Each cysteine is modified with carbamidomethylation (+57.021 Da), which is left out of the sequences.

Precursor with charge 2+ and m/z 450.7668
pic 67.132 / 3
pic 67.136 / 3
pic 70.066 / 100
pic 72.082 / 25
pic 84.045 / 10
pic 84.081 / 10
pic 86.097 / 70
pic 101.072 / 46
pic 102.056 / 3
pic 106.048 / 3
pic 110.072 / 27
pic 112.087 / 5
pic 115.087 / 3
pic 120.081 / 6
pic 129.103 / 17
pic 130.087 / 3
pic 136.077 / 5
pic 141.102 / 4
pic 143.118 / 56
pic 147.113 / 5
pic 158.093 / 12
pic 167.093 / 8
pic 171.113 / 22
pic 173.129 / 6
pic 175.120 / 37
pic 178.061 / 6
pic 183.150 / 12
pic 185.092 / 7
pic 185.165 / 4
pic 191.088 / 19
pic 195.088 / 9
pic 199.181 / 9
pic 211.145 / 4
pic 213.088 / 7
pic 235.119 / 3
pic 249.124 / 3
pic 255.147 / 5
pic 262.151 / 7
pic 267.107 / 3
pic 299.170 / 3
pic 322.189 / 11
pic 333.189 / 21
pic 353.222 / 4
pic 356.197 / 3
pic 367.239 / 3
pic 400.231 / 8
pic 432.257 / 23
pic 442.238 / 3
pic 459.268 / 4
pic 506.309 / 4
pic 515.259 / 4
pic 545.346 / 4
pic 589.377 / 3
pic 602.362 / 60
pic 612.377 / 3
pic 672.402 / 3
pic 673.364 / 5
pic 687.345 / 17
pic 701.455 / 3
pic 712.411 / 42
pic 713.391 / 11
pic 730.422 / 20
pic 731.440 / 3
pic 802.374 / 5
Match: GLQGLVASR
Estimated confidence: secure
Modifications: none
Formula: C38H69N13O12
Precursor error: +0.2 ppm
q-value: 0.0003
Organism: Streptomyces rimosus
Order taken from the database: G1-L2
Interpreted peaks:
pic 67.132 / 3 "?"
pic 67.136 / 3 "?"
pic 70.066 / 100 "?"
pic 72.082 / 25 "immonium V"
pic 84.045 / 10 "immonium Q-NH3"
pic 84.081 / 10 "?"
pic 86.097 / 70 "immonium L/I"
pic 101.072 / 46 "immonium Q"
pic 102.056 / 3 "?"
pic 106.048 / 3 "?"
pic 110.072 / 27 "?"
pic 112.087 / 5 "immonium R-NH3"
pic 115.087 / 3 "?"
pic 120.081 / 6 "?"
pic 129.103 / 17 "?"
pic 130.087 / 3 "?"
pic 136.077 / 5 "?"
pic 141.102 / 4 "?"
pic 143.118 / 56 "a2+"
pic 147.113 / 5 "?"
pic 158.093 / 12 "y1-NH3+"
pic 167.093 / 8 "?"
pic 171.113 / 22 "b2+"
pic 173.129 / 6 "?"
pic 175.120 / 37 "y1+"
pic 178.061 / 6 "?"
pic 183.150 / 12 "?"
pic 185.092 / 7 "?"
pic 185.165 / 4 "?"
pic 191.088 / 19 "?"
pic 195.088 / 9 "?"
pic 199.181 / 9 "?"
pic 211.145 / 4 "?"
pic 213.088 / 7 "?"
pic 235.119 / 3 "?"
pic 249.124 / 3 "?"
pic 255.147 / 5 "?"
pic 262.151 / 7 "y2+"
pic 267.107 / 3 "?"
pic 299.170 / 3 "b3+"
pic 322.189 / 11 "?"
pic 333.189 / 21 "y3+"
pic 353.222 / 4 "?"
pic 356.197 / 3 "b4+"
pic 367.239 / 3 "?"
pic 400.231 / 8 "?"
pic 432.257 / 23 "y4+"
pic 442.238 / 3 "?"
pic 459.268 / 4 "?"
pic 506.309 / 4 "?"
pic 515.259 / 4 "?"
pic 545.346 / 4 "y5+"
pic 589.377 / 3 "?"
pic 602.362 / 60 "y6+"
pic 612.377 / 3 "?"
pic 672.402 / 3 "?"
pic 673.364 / 5 "?"
pic 687.345 / 17 "?"
pic 701.455 / 3 "?"
pic 712.411 / 42 "y7-H2O+"
pic 713.391 / 11 "y7-NH3+"
pic 730.422 / 20 "y7+"
pic 731.440 / 3 "?"
pic 802.374 / 5 "?"

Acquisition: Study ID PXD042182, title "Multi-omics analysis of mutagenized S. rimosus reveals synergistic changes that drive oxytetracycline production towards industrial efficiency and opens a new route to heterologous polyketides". The biological material was derived from Streptomyces rimosus subsp. rimosus. The sample: material: cells. Proteins were proteolysed with trypsin. Acquisition was done on Q Exactive HF. Fragments with a clear isotope pattern were recalculated as singly charged ions.